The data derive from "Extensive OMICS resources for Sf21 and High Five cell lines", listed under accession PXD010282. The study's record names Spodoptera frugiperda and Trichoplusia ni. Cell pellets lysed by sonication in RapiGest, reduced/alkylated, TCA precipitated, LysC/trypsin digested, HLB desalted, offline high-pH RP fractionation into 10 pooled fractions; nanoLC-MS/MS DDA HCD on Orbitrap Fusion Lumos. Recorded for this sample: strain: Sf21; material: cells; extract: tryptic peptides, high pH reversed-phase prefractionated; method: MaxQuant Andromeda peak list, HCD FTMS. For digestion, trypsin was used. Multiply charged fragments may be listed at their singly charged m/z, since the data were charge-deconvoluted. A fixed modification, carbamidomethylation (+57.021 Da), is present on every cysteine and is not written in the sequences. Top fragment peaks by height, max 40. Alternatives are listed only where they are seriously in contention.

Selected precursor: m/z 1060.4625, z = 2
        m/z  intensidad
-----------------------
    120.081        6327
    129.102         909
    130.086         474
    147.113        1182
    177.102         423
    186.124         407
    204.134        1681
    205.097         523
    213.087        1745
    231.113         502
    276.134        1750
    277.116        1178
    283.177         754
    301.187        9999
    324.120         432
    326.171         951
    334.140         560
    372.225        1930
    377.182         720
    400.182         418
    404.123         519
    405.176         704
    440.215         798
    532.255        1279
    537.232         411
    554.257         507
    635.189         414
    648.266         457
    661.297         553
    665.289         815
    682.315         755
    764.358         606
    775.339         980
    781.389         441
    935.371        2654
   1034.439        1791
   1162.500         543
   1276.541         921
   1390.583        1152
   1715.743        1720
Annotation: 120.08 [Imm-F], 129.10 [y1-H2O], 130.09 [y1-NH3], 147.11 [y1], 177.10 [internal GF-CO], 186.12 [y2-H2O], 204.13 [y2], 205.10 [internal GF], 213.09 [internal PD], 276.13 [b3], 277.12 [internal FE], 283.18 [y3-H2O], 301.19 [y3], 326.17 [internal PDL], 334.14 [internal GFE], 372.23 [y4], 377.18 [a4], 404.12 [internal CNE], 405.18 [b4], 440.22 [internal PDLN], 532.26 [y5], 554.26 [internal PDLNN], 661.30 [y6], 682.32 [internal PDLNNQ], 775.34 [y7], 935.37 [y8], 1034.44 [y9], 1162.50 [y10], 1276.54 [y11], 1390.58 [y12], 1715.74 [y15]
Proposed peptides:
1. AGFEPDLNNQVCNECAPGK 99%
PTMs: only the fixed ones
Formula: C87H134N26O32S2
Calculated monoisotopic mass: 2118.9099 Da
Precursor error: +0.3 ppm
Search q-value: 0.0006
Order taken from the database: A1-F3, P5-L7